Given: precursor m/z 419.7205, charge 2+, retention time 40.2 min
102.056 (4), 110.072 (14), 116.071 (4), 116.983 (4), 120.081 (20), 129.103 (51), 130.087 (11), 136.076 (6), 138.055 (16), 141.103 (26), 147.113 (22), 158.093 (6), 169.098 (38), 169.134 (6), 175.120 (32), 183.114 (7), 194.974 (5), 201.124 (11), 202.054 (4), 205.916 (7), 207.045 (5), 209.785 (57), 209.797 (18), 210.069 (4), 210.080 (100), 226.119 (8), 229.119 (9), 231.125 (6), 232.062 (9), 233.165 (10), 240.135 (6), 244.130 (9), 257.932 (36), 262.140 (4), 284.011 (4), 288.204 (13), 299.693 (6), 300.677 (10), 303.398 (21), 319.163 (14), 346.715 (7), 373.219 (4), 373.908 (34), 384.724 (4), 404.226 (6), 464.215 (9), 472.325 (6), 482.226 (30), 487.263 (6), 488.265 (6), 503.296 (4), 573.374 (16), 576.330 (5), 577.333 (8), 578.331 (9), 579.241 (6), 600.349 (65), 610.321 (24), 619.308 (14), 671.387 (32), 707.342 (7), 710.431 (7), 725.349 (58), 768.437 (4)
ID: IDKYGDK (99%)
Formula: C37H59N9O13; Error: +3.8 ppm; Organism: Drosophila melanogaster; Peptide ends: one end was not made by the enzyme; Stretches of unproven order: none
Annotation:
102.056 4 ?
110.072 14 ?
116.071 4 ?
116.983 4 ?
120.081 20 ?
129.103 51 y1-18
130.087 11 y1-17
136.076 6 Y immonium
138.055 16 ?
141.103 26 ?
147.113 22 y1
158.093 6 ?
169.098 38 ?
169.134 6 ?
175.120 32 ?
183.114 7 ?
194.974 5 ?
201.124 11 a2
202.054 4 ?
205.916 7 ?
207.045 5 ?
209.785 57 ?
209.797 18 ?
210.069 4 ?
210.080 100 ?
226.119 8 ?
229.119 9 b2
231.125 6 ?
232.062 9 ?
233.165 10 ?
240.135 6 ?
244.130 9 y2-18
257.932 36 ?
262.140 4 y2
284.011 4 ?
288.204 13 ?
299.693 6 ?
300.677 10 ?
303.398 21 ?
319.163 14 y3
346.715 7 ?
373.219 4 ?
373.908 34 ?
384.724 4 ?
404.226 6 ?
464.215 9 y4-18
472.325 6 ?
482.226 30 y4
487.263 6 ?
488.265 6 ?
503.296 4 ?
573.374 16 ?
576.330 5 ?
577.333 8 ?
578.331 9 ?
579.241 6 ?
600.349 65 ?
610.321 24 y5
619.308 14 ?
671.387 32 ?
707.342 7 y6-18
710.431 7 ?
725.349 58 y6
768.437 4 ?

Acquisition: Sample organism: Drosophila melanogaster. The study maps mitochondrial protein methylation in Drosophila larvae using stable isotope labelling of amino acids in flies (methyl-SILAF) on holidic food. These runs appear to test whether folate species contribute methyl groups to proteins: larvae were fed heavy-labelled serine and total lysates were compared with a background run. Protease for the digest: trypsin. The fragmentation method was HCD.